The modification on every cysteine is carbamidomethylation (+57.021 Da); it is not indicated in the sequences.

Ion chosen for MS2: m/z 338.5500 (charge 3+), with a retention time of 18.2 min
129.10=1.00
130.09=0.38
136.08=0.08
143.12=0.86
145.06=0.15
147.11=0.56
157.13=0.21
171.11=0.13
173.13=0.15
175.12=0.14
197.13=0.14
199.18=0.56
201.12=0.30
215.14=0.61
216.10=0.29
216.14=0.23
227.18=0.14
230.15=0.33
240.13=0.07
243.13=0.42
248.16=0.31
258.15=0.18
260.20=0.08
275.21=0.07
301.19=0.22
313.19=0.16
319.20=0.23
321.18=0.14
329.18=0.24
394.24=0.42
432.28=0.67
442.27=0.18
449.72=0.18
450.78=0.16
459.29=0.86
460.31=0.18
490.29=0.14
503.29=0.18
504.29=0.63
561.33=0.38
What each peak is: 147.11 -> y1 +K | 275.21 -> y2 +K | 459.29 -> y4 +PS | 230.15 -> y4²⁺ | 394.24 -> y8²⁺ | 450.78 -> y9²⁺ +I | 227.18 -> b2 +II | 442.27 -> b5 +SGA | 129.10 -> y1-H2O | 130.09 -> y1-NH3 | 199.18 -> a2 | 216.10 -> internal-SGA | 240.13 -> internal-ISG-H2O | 258.15 -> internal-ISG | 313.19 -> internal-PSK
Leading candidate: IISGAIPSKK (0.99)
Calculated monoisotopic mass: 1012.6281 Da
Mass error: +0.1 ppm
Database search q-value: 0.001
Protein match: Protein pkiA (pkiA, Q23921)
Residues: 20-29
Organism: Dictyostelium discoideum
Precursor neutral mass: 1012.628 Da
Order taken from the database: S3-A5, P7-S8

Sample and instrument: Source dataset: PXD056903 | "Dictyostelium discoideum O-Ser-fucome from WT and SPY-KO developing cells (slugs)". The sample material stems from Dictyostelium discoideum. Recorded for this sample: strain: AX3; genotype: wild type; treatment: immunoprecipitation with anti-O-Ser-fucose antibody; extract: anti-FOS immunoprecipitate. Proteolytic enzyme: trypsin. The spectra come from Q Exactive Plus, and fragmentation was by HCD.